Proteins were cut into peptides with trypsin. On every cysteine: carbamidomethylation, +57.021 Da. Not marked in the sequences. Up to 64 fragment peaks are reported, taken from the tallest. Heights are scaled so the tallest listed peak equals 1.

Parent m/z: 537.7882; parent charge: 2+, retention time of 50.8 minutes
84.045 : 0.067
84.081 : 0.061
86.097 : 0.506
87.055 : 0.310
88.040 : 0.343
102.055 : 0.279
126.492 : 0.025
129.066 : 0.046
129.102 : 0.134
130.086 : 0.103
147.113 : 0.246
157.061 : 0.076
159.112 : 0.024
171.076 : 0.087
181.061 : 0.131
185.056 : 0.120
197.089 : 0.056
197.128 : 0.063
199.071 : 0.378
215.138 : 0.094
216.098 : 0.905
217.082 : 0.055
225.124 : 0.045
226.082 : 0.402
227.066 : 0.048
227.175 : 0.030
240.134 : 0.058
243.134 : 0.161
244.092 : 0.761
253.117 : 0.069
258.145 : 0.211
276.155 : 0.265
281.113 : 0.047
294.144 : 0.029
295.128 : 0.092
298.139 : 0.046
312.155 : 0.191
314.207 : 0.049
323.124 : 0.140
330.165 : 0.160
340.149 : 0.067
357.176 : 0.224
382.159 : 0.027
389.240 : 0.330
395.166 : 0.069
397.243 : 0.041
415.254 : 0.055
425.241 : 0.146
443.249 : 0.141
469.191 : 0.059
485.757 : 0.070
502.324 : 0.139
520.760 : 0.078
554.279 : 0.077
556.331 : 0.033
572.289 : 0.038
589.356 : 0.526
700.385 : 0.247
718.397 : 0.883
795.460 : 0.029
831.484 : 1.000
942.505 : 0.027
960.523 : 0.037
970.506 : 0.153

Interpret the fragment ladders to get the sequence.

The precursor ion (m/z 537.7882, charge 2+) has a neutral mass of 1073.562 Da.

y ladder as read from the C-terminus, with water plus a proton (19.018) as the base:
y1 147.113: +128.095 = K
y2 276.155: +129.042 = E
y3 389.240: +113.085 = L/I
y4 502.324: +113.084 = L/I
y5 589.356: +87.032 = S
y6 718.397: +129.041 = E
y7 831.484: +113.087 = L/I
y8 960.523: +129.039 = E
MH+ exceeds the last y ion by 114.05, corresponding to N

b ladder as read from the N-terminus, with a proton (1.007) as the base:
b2 244.092: +243.085 = possibly D + Q, or E + N, or G + W
b3 357.176: +113.084 = L/I

Matched peptide: NELESLLEK. Calculated mass: 1073.560 Da. These steps cannot tell L from I.

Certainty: confident
Peak labels: 831.48 is y7+; 216.10 is a2+; 718.40 is y6+; 244.09 is b2+; 589.36 is y5+; 86.10 is immonium L/I; 226.08 is b2-H2O+; 199.07 is int. ES-H2O; 389.24 is y3+; 87.06 is a1+; 102.06 is immonium E; 276.16 is y2+; 700.39 is y6-H2O+; 147.11 is y1+; 357.18 is b3+; 258.15 is y2-H2O+; 312.16 is int. LES-H2O; 243.13 is int. EL; 330.17 is int. LES; 443.25 is int. LESL; 502.32 is y4+; 129.10 is y1-H2O+; 130.09 is y1-NH3+; 215.14 is int. EL-CO; 84.05 is immonium E-H2O; 340.15 is b3-NH3+; 84.08 is immonium K-NH3; 469.19 is b4-NH3+; 217.08 is int. ES; 314.21 is int. SLL; 227.07 is b2-NH3+; 225.12 is int. EL-H2O; 960.52 is y8+; 227.18 is int. LL; 942.51 is y8-H2O+